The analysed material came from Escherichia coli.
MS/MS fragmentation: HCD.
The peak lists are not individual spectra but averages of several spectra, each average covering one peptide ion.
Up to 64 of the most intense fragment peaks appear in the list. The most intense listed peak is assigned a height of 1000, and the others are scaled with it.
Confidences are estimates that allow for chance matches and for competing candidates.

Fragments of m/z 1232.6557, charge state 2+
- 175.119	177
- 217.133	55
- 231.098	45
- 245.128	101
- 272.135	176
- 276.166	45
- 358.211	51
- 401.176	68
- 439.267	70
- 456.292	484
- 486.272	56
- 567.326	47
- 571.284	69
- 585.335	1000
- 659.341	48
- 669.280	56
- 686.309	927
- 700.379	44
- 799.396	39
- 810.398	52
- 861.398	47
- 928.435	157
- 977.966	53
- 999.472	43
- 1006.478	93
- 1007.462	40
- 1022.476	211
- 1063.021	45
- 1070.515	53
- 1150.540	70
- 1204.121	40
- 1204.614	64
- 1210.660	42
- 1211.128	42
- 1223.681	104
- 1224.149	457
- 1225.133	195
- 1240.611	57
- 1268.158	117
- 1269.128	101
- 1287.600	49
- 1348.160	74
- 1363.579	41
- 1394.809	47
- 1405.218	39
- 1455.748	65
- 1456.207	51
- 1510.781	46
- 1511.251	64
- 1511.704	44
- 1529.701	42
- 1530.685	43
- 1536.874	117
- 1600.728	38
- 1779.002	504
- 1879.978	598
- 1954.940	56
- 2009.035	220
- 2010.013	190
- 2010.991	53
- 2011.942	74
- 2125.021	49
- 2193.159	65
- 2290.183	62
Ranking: {"RDEVADLEAAGIGIIQIDEPALR": 0.99}
PTMs: none
Share of listed intensity explained: 69%
Protein match: 5-methyltetrahydropteroyltriglutamate--homocysteine methyltransferase (metE, P25665)
Residues the ladder does not order: R1-D2, V4-A5, G11-I12, G13-D18, P20-L22
Fragment annotation:
- 175.119	177 = y(1)
- 217.133	55 = ?
- 231.098	45 = ?
- 245.128	101 = ?
- 272.135	176 = b(2)
- 276.166	45 = ?
- 358.211	51 = ?
- 401.176	68 = b(3)
- 439.267	70 = y(4)-NH3
- 456.292	484 = y(4)
- 486.272	56 = ?
- 567.326	47 = y(5)-H2O
- 571.284	69 = b(5)
- 585.335	1000 = y(5)
- 659.341	48 = ?
- 669.280	56 = b(6)-NH3
- 686.309	927 = b(6)
- 700.379	44 = ?
- 799.396	39 = b(7)
- 810.398	52 = ?
- 861.398	47 = ?
- 928.435	157 = b(8)
- 977.966	53 = ?
- 999.472	43 = b(9)
- 1006.478	93 = ?
- 1007.462	40 = ?
- 1022.476	211 = ?
- 1063.021	45 = ?
- 1070.515	53 = b(10)
- 1150.540	70 = ?
- 1204.121	40 = ?
- 1204.614	64 = ?
- 1210.660	42 = ?
- 1211.128	42 = ?
- 1223.681	104 = ?
- 1224.149	457 = precursor-NH3++
- 1225.133	195 = ?
- 1240.611	57 = b(12)
- 1268.158	117 = ?
- 1269.128	101 = ?
- 1287.600	49 = ?
- 1348.160	74 = ?
- 1363.579	41 = ?
- 1394.809	47 = y(13)
- 1405.218	39 = ?
- 1455.748	65 = ?
- 1456.207	51 = ?
- 1510.781	46 = ?
- 1511.251	64 = ?
- 1511.704	44 = ?
- 1529.701	42 = ?
- 1530.685	43 = ?
- 1536.874	117 = y(15)
- 1600.728	38 = ?
- 1779.002	504 = y(17)
- 1879.978	598 = b(18)
- 1954.940	56 = ?
- 2009.035	220 = b(19)
- 2010.013	190 = b(19) M+1
- 2010.991	53 = b(19) M+2
- 2011.942	74 = ?
- 2125.021	49 = ?
- 2193.159	65 = y(21)
- 2290.183	62 = b(22)